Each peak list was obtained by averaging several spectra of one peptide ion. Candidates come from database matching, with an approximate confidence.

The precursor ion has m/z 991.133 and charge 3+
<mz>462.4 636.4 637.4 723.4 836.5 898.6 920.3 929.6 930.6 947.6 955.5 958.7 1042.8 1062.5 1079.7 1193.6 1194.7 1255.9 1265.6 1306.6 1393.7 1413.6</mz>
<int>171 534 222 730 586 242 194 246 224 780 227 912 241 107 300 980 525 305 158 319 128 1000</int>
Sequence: S[+79.9663]NPSDLEKEIAQC[+57.0215]LLDIELSSSSDIK
Estimated confidence: 55%
Runners-up: SNPS[+79.9663]DLEKEIAQC[+57.0215]LLDIELSSSSDIK 35%
The peaks do not settle the modification site.
Fragment ions for the first candidate: 462.4 = y4, 636.4 = y6 +SS, 723.4 = y7 +S, 836.5 = y8 +L, 1193.6 = y11 +DIE, 1306.6 = y12 +L, 947.6 = b16²⁺, 1255.9 = b22²⁺, 1413.6 = b25²⁺ +SDI, 1393.7 = y25-H2O²⁺, 929.6 = y25-H2O³⁺, 1062.5 = b9-H2O, 898.6 = b16-H3PO4²⁺, 958.7 = precursor-H3PO4³⁺, 637.4 = y6 iso1, 1194.7 = y11 iso1

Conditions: The biological source of the sample is Plasmodium falciparum. The peptide ions were fragmented by CID. Expect fragment mass errors of up to 0.5 m/z.